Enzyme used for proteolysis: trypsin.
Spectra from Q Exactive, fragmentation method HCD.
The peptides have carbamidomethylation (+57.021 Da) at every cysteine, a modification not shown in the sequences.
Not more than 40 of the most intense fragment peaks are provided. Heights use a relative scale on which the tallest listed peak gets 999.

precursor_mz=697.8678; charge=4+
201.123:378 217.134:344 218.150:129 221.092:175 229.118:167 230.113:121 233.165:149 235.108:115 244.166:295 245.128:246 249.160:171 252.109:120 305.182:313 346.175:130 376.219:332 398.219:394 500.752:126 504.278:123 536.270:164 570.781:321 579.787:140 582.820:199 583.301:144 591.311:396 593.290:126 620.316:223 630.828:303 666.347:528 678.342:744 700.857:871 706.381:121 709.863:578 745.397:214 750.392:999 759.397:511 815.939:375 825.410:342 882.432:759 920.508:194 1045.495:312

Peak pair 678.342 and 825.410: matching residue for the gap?
The difference is 147.068, which corresponds to phenylalanine (F), residue mass 147.068.

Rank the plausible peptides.
FIHNALAVEHQASVIIYGFSSQASAK
Match confidence: near certain

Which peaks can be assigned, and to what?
[(218.150, "y2"), (305.182, "y3"), (376.219, "y4"), (504.278, "y5"), (591.311, "y6"), (678.342, "y7"), (825.410, "y8"), (882.432, "y9"), (1045.495, "y10"), (398.219, "b3"), (583.301, "b5"), (630.828, "b11^2"), (666.347, "b12^2"), (709.863, "b13^2"), (759.397, "b14^2"), (815.939, "b15^2"), (201.123, "y2-NH3"), (750.392, "b7-NH3"), (700.857, "b13-H2O^2"), (233.165, "a2"), (221.092, "int(YG)"), (229.118, "int(VE)"), (230.113, "int(ASA)"), (235.108, "int(FS)"), (252.109, "int(HN)")]

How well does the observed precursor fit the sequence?
Referenced to the computed m/z of 697.8659, the error is +2.8 ppm.